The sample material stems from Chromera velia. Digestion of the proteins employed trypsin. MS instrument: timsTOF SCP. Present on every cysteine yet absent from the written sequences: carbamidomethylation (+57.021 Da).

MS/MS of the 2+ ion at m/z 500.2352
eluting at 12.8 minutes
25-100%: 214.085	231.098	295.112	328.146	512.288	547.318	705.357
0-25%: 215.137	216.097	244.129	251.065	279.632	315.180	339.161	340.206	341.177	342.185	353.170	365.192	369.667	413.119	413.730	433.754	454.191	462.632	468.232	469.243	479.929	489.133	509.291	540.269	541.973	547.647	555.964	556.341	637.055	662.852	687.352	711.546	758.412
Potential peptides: no peptide assigned
Observed mass: 998.456 Da